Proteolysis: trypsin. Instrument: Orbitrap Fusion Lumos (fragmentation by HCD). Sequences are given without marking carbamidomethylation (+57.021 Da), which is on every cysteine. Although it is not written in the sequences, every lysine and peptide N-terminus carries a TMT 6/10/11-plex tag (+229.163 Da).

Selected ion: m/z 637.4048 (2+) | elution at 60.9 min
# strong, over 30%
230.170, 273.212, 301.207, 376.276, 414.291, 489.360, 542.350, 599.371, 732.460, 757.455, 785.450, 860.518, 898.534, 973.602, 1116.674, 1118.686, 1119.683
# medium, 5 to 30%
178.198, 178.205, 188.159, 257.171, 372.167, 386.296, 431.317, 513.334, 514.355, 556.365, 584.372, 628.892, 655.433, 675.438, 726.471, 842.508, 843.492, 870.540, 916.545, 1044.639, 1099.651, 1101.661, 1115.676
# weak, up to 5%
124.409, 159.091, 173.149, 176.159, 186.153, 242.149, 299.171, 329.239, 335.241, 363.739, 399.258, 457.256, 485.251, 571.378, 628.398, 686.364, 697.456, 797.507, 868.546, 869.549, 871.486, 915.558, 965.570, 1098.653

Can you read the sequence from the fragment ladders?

The precursor has m/z 637.4048 and charge 2+, which gives a neutral mass of 1272.795 Da.

Starting from water plus a proton (19.018), the y series reads from the C-terminus:
y1 376.276: +357.258 = K(+229.16)
y2 489.360: +113.084 = L/I
y3 675.438: +186.078 = W
y4 732.460: +57.022 = G
y5 860.518: +128.058 = Q
y6 973.602: +113.084 = L/I
Intact peptide (MH+) less the final y ion: 300.20 = A with the terminal +229.16

Series: b; read from: N-terminus; start: a proton (1.007):
b1 301.207: +300.200 = A with the terminal +229.16
b2 414.291: +113.084 = L/I
b3 542.350: +128.059 = Q
b4 599.371: +57.021 = G
b5 785.450: +186.079 = W
b6 898.534: +113.084 = L/I
Beyond the last b ion, up to the whole peptide (MH+, less water): 357.26 = K(+229.16)

We match the spectrum to AIQGWLK, calculated mass 1272.796 Da. The steps do not tell L from I, so the letters chosen there are not shown by the ladders.

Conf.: confident
Ion assignments:
ion	m/z
imm(W)	159.091
tag ion	230.170
internal-IQ	242.149
a1	273.212
internal-IQG	299.171
b1	301.207
internal-QGW	372.167
y1	376.276
a2	386.296
b2	414.291
internal-IQGW	485.251
y2	489.360
a3	514.355
b3	542.350
a4	571.378
b4	599.371
parent-H2O++	628.398
parent-NH3++	628.892
y3	675.438
y4	732.460
a5	757.455
b5	785.450
y5-NH3	843.492
y5	860.518
a6	870.540
b6	898.534
y6	973.602